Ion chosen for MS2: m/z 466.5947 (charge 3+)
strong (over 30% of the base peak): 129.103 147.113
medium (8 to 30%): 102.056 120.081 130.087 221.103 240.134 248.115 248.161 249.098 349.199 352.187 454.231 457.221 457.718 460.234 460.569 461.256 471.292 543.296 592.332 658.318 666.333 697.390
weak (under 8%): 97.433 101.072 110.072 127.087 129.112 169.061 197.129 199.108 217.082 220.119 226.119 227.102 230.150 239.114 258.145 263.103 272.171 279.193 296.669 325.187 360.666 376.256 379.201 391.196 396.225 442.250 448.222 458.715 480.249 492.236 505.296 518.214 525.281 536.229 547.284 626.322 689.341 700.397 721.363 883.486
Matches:
1. KEEKPEVQSPVK: strong
PTMs: none
Molecular formula: C61H104N16O21
Bonds covered: 3 of 11
Protein match: (E3-independent) E2 ubiquitin-conjugating enzyme UBE2O (Ube2o, Q6ZPJ3)
Residues: 885-896
Protein's organism: Mus musculus
Residues the ladder does not order: K1-E2, E3-K4, P5-V11
Peak labels: 101.072: immonium Q, 102.056: immonium E, 129.103: y1-18, 130.087: y1-17, 147.113: y1, 230.150: a2, 240.134: b2-18, 258.145: b2, 442.250: y8^2, 883.486: y8

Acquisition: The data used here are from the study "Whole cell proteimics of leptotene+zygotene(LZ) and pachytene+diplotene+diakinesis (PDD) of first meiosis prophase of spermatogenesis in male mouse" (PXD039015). Taxon: Mus musculus. The digesting enzyme was trypsin. These are HCD spectra acquired on Q Exactive Plus.